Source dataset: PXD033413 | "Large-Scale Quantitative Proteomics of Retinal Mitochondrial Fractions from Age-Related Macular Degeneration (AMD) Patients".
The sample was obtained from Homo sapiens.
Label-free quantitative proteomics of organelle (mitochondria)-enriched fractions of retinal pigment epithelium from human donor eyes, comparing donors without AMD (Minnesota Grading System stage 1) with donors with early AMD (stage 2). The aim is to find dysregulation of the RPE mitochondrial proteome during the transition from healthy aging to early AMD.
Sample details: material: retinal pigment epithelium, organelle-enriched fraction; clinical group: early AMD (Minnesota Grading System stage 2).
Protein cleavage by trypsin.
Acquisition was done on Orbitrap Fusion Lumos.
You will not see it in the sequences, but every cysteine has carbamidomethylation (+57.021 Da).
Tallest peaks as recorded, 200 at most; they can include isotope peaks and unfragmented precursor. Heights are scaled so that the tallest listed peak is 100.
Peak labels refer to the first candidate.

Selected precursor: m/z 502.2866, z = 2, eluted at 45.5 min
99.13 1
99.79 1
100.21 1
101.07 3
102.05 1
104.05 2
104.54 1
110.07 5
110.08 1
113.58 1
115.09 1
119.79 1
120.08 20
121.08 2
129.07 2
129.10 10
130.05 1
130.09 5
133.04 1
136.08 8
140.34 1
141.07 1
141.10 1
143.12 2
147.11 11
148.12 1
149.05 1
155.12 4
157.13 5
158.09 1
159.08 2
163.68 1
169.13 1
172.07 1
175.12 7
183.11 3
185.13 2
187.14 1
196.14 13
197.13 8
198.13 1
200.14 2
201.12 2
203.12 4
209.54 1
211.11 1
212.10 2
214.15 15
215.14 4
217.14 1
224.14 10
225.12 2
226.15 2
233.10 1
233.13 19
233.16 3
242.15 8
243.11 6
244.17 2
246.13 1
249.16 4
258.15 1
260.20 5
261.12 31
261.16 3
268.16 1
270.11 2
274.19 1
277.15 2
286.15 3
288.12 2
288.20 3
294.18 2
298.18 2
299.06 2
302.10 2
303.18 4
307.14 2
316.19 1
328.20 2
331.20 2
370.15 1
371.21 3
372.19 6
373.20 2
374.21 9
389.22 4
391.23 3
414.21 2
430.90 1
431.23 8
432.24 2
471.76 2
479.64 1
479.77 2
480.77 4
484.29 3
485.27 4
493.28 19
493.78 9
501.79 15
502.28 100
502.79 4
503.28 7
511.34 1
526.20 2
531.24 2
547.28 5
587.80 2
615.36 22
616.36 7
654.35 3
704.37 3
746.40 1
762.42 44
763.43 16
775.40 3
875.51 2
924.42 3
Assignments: [(175.12, "y1 +R"), (303.18, "y2 +Q"), (431.23, "y3 +Q"), (615.36, "y5 +LA"), (762.42, "y6 +F"), (875.51, "y7 +L"), (242.15, "b2 +QL"), (389.22, "b3 +F"), (158.09, "y1-17"), (286.15, "y2-17"), (414.21, "y3-17"), (224.14, "b2-18"), (225.12, "b2-17"), (371.21, "b3-18"), (372.19, "b3-17"), (484.29, "b4-18"), (101.07, "a1"), (214.15, "a2"), (493.28, "precursor-18^2"), (157.13, "internal LA-28"), (185.13, "internal LA"), (120.08, "immonium F"), (121.08, "immonium F M+1"), (373.20, "b3-17 M+1"), (432.24, "y3 M+1"), (493.78, "precursor-18^2 M+1"), (616.36, "y5 M+1"), (763.43, "y6 M+1")]
Assignment: QLFLAQQR
Estimated probability: 0.99
Close rivals: none in contention
Formula: C45H74N14O12 | Precursor error: -2.4 ppm | Matched intensity: 37% | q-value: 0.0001 | Protein: GPI ethanolamine phosphate transferase 3, catalytic subunit (PIGO, Q8TEQ8) | Protein positions: 1082-1089 | Stretches of unproven order: L4-A5